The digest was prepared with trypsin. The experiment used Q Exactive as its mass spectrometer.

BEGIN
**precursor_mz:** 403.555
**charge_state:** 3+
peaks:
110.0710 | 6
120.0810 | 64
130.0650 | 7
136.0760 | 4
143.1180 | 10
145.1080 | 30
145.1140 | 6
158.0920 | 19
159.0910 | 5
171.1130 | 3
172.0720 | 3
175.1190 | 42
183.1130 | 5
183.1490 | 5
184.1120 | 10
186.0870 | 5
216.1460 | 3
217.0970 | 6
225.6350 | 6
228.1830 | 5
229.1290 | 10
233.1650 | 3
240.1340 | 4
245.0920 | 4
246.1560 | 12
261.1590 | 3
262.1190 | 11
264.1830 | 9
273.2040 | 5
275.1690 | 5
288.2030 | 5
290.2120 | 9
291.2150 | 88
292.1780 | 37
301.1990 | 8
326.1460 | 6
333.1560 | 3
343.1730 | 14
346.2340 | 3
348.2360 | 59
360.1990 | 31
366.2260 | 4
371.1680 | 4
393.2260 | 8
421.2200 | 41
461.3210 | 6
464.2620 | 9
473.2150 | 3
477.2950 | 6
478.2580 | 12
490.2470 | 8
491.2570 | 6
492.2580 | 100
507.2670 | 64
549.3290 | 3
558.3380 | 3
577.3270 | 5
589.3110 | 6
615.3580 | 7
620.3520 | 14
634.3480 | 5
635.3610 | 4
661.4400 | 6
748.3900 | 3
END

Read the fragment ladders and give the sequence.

The neutral mass calculated from the precursor m/z 403.555 and charge 3+ is 1207.643 Da.

y ladder (C-terminus first), start = water + proton (19.018):
y1 175.1190: +156.1012 = R
y2 246.1560: +71.0370 = A
y3 360.1990: +114.0430 = N
y4 507.2670: +147.0680 = F
y5 620.3520: +113.0850 = L/I
Delta mass, final y ion to intact peptide (MH+): 588.30 = a stretch of undetermined residues

b ions, from the N-terminus, starting at a proton (1.007):
b1 292.1780: +291.1707 = F with the terminal +144.10
b2 421.2200: +129.0420 = E
b3 492.2580: +71.0380 = A
b4 589.3110: +97.0530 = P

The spectrum is assigned to (+144.10)-FEAPLFNAR, calculated mass 1207.647 Da. The steps do not tell L from I, so the letters chosen there are not shown by the ladders.

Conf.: confident, 99%
Peaks accounted for:
| m/z | ion |
|---|---|
| 175.12 | y1 |
| 246.16 | y2 |
| 360.20 | y3 |
| 507.27 | y4 |
| 620.35 | y5 |
| 292.18 | b1 |
| 421.22 | b2 |
| 492.26 | b3 |
| 589.31 | b4 |
| 158.09 | y1-NH3 |
| 229.13 | y2-NH3 |
| 343.17 | y3-NH3 |
| 264.18 | a1 |
| 393.23 | a2 |
| 464.26 | a3 |
| 186.09 | int(NA) |
| 233.17 | int(LF-CO) |
| 261.16 | int(LF) |
| 262.12 | int(FN) |
| 333.16 | int(FNA) |
| 120.08 | immonium F |
| 145.11 | intact tag |